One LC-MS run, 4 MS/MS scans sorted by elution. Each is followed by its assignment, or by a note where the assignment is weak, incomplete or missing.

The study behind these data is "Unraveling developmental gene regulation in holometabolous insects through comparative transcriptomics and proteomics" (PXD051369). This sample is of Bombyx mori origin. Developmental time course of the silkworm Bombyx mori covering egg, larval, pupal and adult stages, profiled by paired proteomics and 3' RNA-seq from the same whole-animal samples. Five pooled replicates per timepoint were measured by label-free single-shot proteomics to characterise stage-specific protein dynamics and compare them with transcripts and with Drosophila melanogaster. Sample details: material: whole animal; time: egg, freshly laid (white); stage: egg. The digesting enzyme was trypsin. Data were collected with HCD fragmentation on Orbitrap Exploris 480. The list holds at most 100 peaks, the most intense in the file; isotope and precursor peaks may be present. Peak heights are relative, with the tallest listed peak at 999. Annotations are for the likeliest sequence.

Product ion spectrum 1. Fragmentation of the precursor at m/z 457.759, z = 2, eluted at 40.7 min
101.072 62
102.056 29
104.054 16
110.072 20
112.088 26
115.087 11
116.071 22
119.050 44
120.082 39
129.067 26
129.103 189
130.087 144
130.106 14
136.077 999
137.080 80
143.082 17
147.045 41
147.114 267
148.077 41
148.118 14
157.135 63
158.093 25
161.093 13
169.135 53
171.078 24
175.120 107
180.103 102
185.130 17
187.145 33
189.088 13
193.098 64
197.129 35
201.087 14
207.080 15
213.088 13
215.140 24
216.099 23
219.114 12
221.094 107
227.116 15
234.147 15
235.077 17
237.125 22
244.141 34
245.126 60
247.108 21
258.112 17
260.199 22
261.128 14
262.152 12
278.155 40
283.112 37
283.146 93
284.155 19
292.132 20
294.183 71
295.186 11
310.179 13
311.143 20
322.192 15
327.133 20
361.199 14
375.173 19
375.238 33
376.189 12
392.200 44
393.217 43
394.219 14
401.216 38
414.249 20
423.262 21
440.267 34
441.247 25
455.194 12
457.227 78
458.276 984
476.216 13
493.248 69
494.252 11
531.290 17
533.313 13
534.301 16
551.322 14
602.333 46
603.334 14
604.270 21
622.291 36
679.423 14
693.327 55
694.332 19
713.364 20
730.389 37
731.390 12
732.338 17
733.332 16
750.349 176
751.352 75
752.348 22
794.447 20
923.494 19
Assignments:
101.072  Imm-Q
112.088  Imm-R-NH3
157.135  a_2
158.093  y_1-NH3
175.120  y_1
185.130  b_2
531.290  y_4
602.333  y_5
603.334  y_5 iso1
713.364  y_6-NH3
730.389  y_6
731.390  y_6 iso1
Peptide: ALQAQLDR (prob. 0.60)
Likely also present: IM[Oxidation]STEDKQYLK (3+), giving y_1 147.114, y_2 260.199, b_2 261.128, y_3 423.262, y_4 551.322, y_5 679.423, y_6 794.447, y_7 923.494

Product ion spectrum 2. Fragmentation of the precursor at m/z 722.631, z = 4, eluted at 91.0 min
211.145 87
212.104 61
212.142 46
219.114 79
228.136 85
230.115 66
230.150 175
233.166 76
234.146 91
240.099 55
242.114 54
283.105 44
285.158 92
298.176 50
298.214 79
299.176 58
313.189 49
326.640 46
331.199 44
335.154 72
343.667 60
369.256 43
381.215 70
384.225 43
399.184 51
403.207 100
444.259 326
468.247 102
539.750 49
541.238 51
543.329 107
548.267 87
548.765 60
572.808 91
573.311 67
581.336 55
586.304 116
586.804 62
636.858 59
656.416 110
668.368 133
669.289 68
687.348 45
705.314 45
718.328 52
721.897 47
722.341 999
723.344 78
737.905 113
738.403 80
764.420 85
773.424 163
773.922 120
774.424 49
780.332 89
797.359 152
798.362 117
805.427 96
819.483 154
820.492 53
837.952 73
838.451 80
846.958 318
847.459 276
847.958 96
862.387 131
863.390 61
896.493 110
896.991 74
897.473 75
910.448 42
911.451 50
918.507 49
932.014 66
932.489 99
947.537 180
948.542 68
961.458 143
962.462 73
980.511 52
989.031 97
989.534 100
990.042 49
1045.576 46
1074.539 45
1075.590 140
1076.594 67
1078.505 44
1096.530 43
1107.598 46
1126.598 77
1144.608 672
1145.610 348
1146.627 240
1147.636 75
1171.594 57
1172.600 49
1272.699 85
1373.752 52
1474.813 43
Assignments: -
Peptide: unknown

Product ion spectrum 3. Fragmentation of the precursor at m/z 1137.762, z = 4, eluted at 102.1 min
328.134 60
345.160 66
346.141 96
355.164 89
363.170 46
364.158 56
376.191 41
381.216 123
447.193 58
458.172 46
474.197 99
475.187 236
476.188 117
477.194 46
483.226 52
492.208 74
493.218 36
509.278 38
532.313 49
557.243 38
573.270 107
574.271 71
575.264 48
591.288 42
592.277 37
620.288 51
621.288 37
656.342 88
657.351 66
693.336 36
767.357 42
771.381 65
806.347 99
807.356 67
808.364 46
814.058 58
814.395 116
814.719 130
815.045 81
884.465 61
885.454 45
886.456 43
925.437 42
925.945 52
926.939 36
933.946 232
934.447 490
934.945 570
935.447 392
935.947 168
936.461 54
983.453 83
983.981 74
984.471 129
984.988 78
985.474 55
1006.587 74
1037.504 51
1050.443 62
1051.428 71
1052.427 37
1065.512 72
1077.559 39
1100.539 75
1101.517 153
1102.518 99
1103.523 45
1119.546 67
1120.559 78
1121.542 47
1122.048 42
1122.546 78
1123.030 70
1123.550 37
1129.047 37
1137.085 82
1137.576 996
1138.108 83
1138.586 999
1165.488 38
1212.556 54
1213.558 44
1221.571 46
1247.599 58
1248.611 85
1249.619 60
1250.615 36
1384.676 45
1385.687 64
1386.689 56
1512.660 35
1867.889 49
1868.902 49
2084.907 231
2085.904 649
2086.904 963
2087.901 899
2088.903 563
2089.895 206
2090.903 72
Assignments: -
Peptide: unassigned

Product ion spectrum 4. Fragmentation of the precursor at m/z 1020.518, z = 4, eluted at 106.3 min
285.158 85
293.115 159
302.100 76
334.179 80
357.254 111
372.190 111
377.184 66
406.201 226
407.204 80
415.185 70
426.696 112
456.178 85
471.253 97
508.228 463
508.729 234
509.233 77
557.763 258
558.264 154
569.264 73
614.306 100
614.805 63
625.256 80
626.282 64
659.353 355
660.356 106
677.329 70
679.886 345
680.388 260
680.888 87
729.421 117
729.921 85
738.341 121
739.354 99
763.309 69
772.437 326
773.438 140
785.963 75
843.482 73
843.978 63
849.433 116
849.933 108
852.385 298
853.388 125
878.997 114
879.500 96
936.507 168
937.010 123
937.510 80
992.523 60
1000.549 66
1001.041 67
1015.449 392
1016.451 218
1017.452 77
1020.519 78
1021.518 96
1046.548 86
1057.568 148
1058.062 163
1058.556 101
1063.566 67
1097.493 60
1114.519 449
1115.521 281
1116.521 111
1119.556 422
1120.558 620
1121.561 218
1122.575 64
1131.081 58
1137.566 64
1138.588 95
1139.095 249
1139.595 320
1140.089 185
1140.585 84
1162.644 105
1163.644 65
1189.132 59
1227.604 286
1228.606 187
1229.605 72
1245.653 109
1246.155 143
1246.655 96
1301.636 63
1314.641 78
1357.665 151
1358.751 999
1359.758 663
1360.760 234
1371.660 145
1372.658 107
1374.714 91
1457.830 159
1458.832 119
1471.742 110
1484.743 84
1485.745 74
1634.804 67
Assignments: -
Peptide: unidentified